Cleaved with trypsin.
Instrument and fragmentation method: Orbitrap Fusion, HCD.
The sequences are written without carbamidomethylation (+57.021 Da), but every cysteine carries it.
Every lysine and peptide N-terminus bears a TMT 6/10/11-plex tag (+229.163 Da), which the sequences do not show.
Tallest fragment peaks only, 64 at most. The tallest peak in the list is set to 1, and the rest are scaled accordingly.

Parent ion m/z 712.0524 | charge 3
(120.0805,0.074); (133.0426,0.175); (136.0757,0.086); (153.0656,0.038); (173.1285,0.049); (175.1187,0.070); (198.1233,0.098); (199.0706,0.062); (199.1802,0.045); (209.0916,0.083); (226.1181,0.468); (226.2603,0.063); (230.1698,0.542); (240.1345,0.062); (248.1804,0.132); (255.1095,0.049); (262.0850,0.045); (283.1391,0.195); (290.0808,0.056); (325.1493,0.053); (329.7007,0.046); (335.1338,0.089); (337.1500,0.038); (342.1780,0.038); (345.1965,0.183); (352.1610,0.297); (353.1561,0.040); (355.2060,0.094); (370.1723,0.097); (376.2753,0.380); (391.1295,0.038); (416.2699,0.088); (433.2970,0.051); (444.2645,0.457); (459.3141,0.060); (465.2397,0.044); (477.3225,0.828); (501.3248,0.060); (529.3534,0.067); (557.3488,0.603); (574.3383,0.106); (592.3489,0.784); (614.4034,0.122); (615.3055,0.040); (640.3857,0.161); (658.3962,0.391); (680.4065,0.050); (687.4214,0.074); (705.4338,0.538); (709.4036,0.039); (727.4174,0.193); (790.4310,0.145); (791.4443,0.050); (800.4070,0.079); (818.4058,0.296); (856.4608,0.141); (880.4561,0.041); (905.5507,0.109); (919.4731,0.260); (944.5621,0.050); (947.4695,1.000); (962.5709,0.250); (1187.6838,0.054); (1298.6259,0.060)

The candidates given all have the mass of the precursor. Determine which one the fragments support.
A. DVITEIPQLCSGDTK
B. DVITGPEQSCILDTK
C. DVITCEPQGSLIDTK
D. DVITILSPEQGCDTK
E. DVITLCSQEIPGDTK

C

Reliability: very high, 99%
Peak assignments: 376.2753 y1; 477.3225 y2; 592.3489 y3; 705.4338 y4; 905.5507 y6; 962.5709 y7; 1187.6838 y9; 345.1965 b1; 444.2645 b2; 557.3488 b3; 658.3962 b4; 947.4695 b6; 459.3141 y2-18; 574.3383 y3-18; 687.4214 y4-18; 944.5621 y7-18; 640.3857 b4-18; 1298.6259 b10-18; 416.2699 a2; 529.3534 a3; 919.4731 a6; 198.1233 internal-PQ-28; 226.1181 internal-PQ; 262.0850 internal-TC; 283.1391 internal-PQG; 290.0808 internal-CE; 370.1723 internal-PQGS; 391.1295 internal-TCE; 133.0426 immonium C(cam); 230.1698 cleaved tag